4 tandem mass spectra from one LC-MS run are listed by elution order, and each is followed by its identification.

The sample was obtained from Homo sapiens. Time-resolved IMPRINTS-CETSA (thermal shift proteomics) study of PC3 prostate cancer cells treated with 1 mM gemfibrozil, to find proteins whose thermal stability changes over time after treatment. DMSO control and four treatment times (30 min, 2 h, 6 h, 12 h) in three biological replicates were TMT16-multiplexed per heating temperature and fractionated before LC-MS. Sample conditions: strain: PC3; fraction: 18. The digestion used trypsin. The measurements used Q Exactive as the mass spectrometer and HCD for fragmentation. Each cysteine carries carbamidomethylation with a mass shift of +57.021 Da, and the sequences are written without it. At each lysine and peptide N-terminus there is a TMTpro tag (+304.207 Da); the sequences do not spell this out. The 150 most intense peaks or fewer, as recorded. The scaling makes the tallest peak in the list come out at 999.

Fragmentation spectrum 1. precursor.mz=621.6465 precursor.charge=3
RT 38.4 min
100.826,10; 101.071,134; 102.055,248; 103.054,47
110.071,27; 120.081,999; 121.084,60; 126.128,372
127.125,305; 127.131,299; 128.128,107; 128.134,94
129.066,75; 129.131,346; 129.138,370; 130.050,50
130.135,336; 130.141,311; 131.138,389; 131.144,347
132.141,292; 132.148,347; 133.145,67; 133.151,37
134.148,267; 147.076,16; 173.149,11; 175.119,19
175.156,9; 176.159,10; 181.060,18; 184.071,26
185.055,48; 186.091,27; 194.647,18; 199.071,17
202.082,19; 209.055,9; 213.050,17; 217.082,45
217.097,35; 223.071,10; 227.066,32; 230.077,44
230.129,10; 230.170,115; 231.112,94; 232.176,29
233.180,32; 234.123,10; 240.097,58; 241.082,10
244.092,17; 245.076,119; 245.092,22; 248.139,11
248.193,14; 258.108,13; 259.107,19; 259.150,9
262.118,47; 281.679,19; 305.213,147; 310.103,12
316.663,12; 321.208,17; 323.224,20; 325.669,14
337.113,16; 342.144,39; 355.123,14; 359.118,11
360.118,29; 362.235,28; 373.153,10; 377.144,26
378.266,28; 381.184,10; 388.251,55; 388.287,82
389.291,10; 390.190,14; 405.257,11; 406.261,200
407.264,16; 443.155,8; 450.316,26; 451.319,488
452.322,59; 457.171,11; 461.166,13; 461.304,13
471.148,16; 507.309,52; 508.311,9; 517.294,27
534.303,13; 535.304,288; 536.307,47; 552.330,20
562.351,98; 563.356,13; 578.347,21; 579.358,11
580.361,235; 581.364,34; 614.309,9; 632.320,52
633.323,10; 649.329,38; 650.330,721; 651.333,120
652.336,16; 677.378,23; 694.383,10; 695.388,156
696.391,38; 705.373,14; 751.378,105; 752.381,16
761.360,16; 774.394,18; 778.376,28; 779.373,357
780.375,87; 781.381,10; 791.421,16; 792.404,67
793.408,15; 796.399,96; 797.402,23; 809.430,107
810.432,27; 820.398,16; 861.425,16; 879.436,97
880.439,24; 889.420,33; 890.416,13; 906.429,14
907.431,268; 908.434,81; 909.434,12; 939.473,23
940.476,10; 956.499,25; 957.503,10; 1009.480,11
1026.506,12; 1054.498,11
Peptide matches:
#1 TEDEQFNDEK (confidence 99%)
Theoretical neutral mass: 1861.9191 Da
Backbone bonds with an ion: 9 of 9
Protein match: Calcium-binding protein 39 (CAB39, Q9Y376)
Position in protein: 314-323
Taxon: Homo sapiens
Peaks accounted for: imm. Q = 101.071; imm. E = 102.055; imm. F = 120.081; imm. F isotope = 121.084; reporter = 126.128; reporter = 127.125; reporter = 127.131; reporter = 128.128; reporter = 128.134; reporter = 129.131; reporter = 129.138; reporter = 130.135; reporter = 130.141; reporter = 131.138; reporter = 131.144; reporter = 132.141; reporter = 132.148; reporter = 133.145; reporter = 133.151; reporter = 134.148; int(ND-CO) = 202.082; int(ED-CO) = 217.082; int(ED-H2O) = 227.066; int(ND) = 230.077; int(FN-CO) = 234.123; int(EQ-H2O) = 240.097; int(ED) = 245.076; int(EQ) = 258.108; int(FN) = 262.118; y2-H2O 2+ = 281.679; cleaved tag = 305.213; int(NDE) = 359.118; int(FND) = 377.144; a1 = 378.266; b1 = 406.261; b1 isotope = 407.264; y1 = 451.319; y1 isotope = 452.322; a2 = 507.309; a2 isotope = 508.311; b2-H2O = 517.294; b2 = 535.304; b2 isotope = 536.307; y2-H2O = 562.351; y2-H2O isotope = 563.356; y2 = 580.361; y2 isotope = 581.364; b3-H2O = 632.320; b3-H2O isotope = 633.323; b3 = 650.330; b3 isotope = 651.333; b3 2nd isotope = 652.336; y3-H2O = 677.378; y3 = 695.388; y3 isotope = 696.391; a4 = 751.378; a4 isotope = 752.381; b4-H2O = 761.360; b4 = 779.373; b4 isotope = 780.375; b4 2nd isotope = 781.381; y4-H2O = 791.421; y4-NH3 = 792.404; y4-NH3 isotope = 793.408; y4 = 809.430; y4 isotope = 810.432; a5 = 879.436; a5 isotope = 880.439; b5-H2O = 889.420; b5-H2O isotope = 890.416; b5 = 907.431; b5 isotope = 908.434; b5 2nd isotope = 909.434; y5-NH3 = 939.473; y5-NH3 isotope = 940.476; y5 = 956.499; y5 isotope = 957.503; a6 = 1026.506; b6 = 1054.498

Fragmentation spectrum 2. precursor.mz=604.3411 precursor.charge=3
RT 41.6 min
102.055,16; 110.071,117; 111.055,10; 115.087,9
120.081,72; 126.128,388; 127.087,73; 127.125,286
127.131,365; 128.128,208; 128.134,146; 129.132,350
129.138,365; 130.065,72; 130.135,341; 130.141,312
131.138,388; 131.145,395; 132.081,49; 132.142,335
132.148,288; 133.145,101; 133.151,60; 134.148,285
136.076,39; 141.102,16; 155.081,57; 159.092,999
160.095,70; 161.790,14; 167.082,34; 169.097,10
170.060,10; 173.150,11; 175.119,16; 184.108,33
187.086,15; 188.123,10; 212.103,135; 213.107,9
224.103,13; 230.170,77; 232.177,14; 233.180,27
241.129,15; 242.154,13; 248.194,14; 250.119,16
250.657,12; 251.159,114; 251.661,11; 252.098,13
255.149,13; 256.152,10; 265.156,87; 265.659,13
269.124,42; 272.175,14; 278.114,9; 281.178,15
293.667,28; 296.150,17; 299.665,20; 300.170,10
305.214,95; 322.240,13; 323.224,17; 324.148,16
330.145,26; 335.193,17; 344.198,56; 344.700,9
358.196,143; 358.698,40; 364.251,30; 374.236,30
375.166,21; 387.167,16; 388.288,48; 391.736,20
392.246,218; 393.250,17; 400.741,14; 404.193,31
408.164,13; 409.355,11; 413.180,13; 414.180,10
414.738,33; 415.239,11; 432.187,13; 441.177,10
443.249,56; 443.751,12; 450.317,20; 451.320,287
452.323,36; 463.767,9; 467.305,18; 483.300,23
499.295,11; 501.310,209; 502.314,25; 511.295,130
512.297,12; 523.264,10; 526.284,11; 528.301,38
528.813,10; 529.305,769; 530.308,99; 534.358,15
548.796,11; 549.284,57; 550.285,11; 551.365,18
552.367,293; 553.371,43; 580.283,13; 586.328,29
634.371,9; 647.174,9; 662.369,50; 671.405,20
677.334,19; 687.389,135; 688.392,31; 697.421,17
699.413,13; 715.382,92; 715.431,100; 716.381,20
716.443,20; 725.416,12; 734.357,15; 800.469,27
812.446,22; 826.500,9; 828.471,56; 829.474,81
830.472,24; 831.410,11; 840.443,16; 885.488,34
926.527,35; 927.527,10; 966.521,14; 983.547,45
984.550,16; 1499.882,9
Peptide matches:
#1 SHWLGPNYTK (confidence 99%)
Theoretical neutral mass: 1810.0023 Da
Backbone bonds with an ion: 9 of 9
Protein match: AMP deaminase 2 (AMPD2, Q01433)
Position in protein: 759-768
Taxon: Homo sapiens
Peaks accounted for: imm. H = 110.071; reporter = 126.128; int(GP-CO) = 127.087; reporter = 127.125; reporter = 127.131; reporter = 128.128; reporter = 128.134; reporter = 129.132; reporter = 129.138; reporter = 130.135; reporter = 130.141; reporter = 131.138; reporter = 131.145; reporter = 132.142; reporter = 132.148; reporter = 133.145; reporter = 133.151; reporter = 134.148; imm. Y = 136.076; int(GP) = 155.081; imm. W = 159.092; imm. W isotope = 160.095; int(PN-CO) = 184.108; int(PN) = 212.103; int(PN) isotope = 213.107; int(NY-CO) = 250.119; b2 2+ = 265.156; b2 2+ isotope = 265.659; int(GPN) = 269.124; int(WL-CO) = 272.175; int(NY) = 278.114; int(HW-CO) = 296.150; int(WL) = 300.170; cleaved tag = 305.214; int(HW) = 324.148; b3 2+ = 358.196; b3 2+ isotope = 358.698; a1 = 364.251; int(PNY) = 375.166; b1 = 392.246; b1 isotope = 393.250; b4 2+ = 414.738; b4 2+ isotope = 415.239; int(GPNY) = 432.187; b5 2+ = 443.249; b5 2+ isotope = 443.751; y1 = 451.320; y1 isotope = 452.323; y5 2+ = 463.767; a2 = 501.310; a2 isotope = 502.314; b2-H2O = 511.295; b2-H2O isotope = 512.297; b2 = 529.305; b2 isotope = 530.308; y2-H2O = 534.358; b7 2+ = 548.796; y2 = 552.367; y2 isotope = 553.371; a3 = 687.389; a3 isotope = 688.392; y3-H2O = 697.421; b3 = 715.382; y3 = 715.431; b3 isotope = 716.381; a4 = 800.469; y4-NH3 = 812.446; b4 = 828.471; y4 = 829.474; y4 isotope = 830.472; b5 = 885.488; y5 = 926.527; y5 isotope = 927.527; y6-NH3 = 966.521; y6 = 983.547; y6 isotope = 984.550

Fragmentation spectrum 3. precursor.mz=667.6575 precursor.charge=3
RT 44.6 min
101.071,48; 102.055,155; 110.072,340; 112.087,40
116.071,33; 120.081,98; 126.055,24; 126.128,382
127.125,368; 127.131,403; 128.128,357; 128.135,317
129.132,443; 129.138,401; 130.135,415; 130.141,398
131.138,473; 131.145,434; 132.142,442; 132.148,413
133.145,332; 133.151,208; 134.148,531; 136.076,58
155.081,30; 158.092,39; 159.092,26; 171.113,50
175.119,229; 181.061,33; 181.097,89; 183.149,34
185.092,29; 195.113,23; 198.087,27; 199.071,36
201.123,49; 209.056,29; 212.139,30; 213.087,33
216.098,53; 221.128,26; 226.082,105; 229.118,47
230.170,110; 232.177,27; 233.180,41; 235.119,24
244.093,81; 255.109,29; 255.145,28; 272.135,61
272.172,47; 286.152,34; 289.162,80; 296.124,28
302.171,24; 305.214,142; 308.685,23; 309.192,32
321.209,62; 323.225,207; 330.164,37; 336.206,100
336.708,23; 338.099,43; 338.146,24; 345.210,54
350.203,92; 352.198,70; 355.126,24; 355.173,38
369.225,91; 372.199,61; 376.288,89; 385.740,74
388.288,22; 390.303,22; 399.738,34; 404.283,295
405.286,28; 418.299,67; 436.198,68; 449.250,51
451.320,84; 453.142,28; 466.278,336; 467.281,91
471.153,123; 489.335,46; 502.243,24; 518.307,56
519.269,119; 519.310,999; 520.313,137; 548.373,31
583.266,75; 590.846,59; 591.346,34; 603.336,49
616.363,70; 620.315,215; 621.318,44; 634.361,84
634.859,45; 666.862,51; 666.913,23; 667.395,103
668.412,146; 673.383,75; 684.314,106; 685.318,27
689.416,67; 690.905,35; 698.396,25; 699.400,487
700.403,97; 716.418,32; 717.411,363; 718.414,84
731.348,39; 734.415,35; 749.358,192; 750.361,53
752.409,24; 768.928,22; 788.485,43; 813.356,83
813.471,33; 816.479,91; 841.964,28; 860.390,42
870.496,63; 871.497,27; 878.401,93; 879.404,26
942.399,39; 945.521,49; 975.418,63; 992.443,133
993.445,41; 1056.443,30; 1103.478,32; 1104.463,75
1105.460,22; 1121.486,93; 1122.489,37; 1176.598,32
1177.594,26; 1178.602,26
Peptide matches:
#1 VDPTVENEETFM[Oxidation]NR (confidence 99%)
Theoretical neutral mass: 1999.9482 Da
Backbone bonds with an ion: 13 of 13
Protein match: Mortality factor 4-like protein 1 (MORF4L1, Q9UBU8)
Position in protein: 179-192
Taxon: Homo sapiens
Peaks accounted for: imm. E = 102.055; imm. R-NH3 = 112.087; imm. F = 120.081; reporter = 126.128; reporter = 127.125; reporter = 127.131; reporter = 128.128; reporter = 128.135; reporter = 129.132; reporter = 129.138; reporter = 130.135; reporter = 130.141; reporter = 131.138; reporter = 131.145; reporter = 132.142; reporter = 132.148; reporter = 133.145; reporter = 133.151; reporter = 134.148; y1-NH3 = 158.092; y1 = 175.119; y2-NH3 = 272.135; y2 = 289.162; cleaved tag = 305.214; int(TVE) = 330.164; y3-CH4SO = 372.199; a1 = 376.288; b1 = 404.283; b1 isotope = 405.286; y3 = 436.198; y4-CH4SO = 519.269; b2 = 519.310; b2 isotope = 520.313; y4 = 583.266; b3 = 616.363; y5-CH4SO = 620.315; y5-CH4SO isotope = 621.318; y5 = 684.314; y5 isotope = 685.318; a4 = 689.416; b4-H2O = 699.400; b4-H2O isotope = 700.403; b4 = 717.411; b4 isotope = 718.414; y6-CH4SO = 749.358; y6-CH4SO isotope = 750.361; a5 = 788.485; y6 = 813.356; b5 = 816.479; y7-CH4SO = 878.401; y7-CH4SO isotope = 879.404; y7 = 942.399; b6 = 945.521; y8-CH4SO = 992.443; y8-CH4SO isotope = 993.445; y8 = 1056.443; y9-CH4SO = 1121.486; y9-CH4SO isotope = 1122.489

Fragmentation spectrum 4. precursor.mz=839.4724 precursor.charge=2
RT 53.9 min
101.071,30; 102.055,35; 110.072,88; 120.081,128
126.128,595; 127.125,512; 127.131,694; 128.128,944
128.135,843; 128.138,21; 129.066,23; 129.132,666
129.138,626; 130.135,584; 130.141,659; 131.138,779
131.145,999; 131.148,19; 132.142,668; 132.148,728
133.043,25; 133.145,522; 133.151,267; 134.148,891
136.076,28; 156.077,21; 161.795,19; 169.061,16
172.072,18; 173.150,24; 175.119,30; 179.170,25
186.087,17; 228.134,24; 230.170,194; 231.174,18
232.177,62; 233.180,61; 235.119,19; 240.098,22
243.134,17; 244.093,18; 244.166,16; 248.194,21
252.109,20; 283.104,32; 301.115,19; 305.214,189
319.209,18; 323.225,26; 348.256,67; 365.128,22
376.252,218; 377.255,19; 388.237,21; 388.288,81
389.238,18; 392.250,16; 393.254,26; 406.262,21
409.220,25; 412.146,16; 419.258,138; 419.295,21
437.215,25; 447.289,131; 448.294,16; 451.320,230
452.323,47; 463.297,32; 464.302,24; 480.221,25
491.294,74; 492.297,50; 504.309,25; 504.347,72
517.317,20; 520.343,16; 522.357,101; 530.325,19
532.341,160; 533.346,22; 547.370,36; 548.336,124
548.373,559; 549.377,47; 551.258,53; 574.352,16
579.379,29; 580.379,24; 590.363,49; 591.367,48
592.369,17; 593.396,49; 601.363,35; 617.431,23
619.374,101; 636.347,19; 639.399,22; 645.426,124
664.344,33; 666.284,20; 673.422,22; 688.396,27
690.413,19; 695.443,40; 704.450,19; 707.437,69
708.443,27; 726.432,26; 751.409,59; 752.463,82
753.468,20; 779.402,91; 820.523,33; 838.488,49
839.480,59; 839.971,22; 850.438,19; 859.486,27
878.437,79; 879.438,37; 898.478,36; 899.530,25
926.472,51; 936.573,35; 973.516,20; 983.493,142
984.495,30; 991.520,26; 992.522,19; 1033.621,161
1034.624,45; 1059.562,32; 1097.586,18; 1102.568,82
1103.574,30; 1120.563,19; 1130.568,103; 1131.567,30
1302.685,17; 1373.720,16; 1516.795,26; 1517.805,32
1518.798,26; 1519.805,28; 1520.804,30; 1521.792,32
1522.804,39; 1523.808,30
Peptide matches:
#1 AATACFGFPK (confidence 90%)
Theoretical neutral mass: 1676.9205 Da
Backbone bonds with an ion: 9 of 9
Protein match: tRNA (adenine(58)-N(1))-methyltransferase non-catalytic subunit TRM6 (TRMT6, Q9UJA5)
Position in protein: 239-248
Taxon: Homo sapiens
Peaks accounted for: imm. F = 120.081; reporter = 126.128; reporter = 127.125; reporter = 127.131; reporter = 128.128; reporter = 128.135; reporter = 128.138; reporter = 129.132; reporter = 129.138; reporter = 130.135; reporter = 130.141; reporter = 131.138; reporter = 131.145; reporter = 131.148; reporter = 132.142; reporter = 132.148; imm. C(cam) = 133.043; reporter = 133.145; reporter = 133.151; reporter = 134.148; cleaved tag = 305.214; a1 = 348.256; int(CFG) = 365.128; b1 = 376.252; b1 isotope = 377.255; a2 = 419.295; b2 = 447.289; b2 isotope = 448.294; y1 = 451.320; y1 isotope = 452.323; a3 = 520.343; b3-H2O = 530.325; b3 = 548.336; y2 = 548.373; y2 isotope = 549.377; b4-H2O = 601.363; b4 = 619.374; y3 = 695.443; a5 = 751.409; y4 = 752.463; y4 isotope = 753.468; b5 = 779.402; a6 = 898.478; y5 = 899.530; b6 = 926.472; b7 = 983.493; b7 isotope = 984.495; y6 = 1059.562; a8 = 1102.568; a8 isotope = 1103.574; b8 = 1130.568; b8 isotope = 1131.567; y9 = 1302.685